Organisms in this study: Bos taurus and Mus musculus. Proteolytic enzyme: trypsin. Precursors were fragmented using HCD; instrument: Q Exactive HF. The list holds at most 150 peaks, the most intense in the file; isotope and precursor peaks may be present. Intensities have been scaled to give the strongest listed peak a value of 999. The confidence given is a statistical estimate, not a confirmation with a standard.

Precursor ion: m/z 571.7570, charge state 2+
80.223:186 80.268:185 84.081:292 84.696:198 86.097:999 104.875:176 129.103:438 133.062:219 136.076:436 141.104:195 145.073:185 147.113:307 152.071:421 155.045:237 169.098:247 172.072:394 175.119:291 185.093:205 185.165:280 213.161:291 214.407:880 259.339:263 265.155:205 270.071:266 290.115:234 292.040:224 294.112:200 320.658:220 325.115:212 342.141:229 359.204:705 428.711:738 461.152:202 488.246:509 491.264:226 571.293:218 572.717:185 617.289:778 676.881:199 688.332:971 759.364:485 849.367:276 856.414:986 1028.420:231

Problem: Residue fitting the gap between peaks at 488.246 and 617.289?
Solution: Gap 129.043: glutamate (E), residue mass 129.043.

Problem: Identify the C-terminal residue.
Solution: Arginine, i.e. R.

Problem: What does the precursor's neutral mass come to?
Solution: Computed: 1141.499 Da. Method: (m/z − 1.00728) × 2.

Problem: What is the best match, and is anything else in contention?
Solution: GNDPAAEEPSR
Confidence: almost certain, 99%
Alternatives: none

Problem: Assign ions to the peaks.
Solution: PA-28 internal = 141.104, b2-17 = 155.045, PA internal = 169.098, b2 = 172.072, y1 = 175.119, PS internal = 185.093, b3-17 = 270.071, y3 = 359.204, y8^2 = 428.711, y4 = 488.246, y5 = 617.289, y6 = 688.332, y7 = 759.364, y8 = 856.414

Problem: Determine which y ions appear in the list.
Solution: y1, y3, y4, y5, y6, y7 and y8.

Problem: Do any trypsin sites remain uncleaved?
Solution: None were missed.

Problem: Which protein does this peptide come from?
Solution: Microtubule-associated protein 1B (Map1b, P14873, Mus musculus), residues 2385 to 2395; number of other genes with the same peptide: 1.

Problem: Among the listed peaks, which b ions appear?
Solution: b2.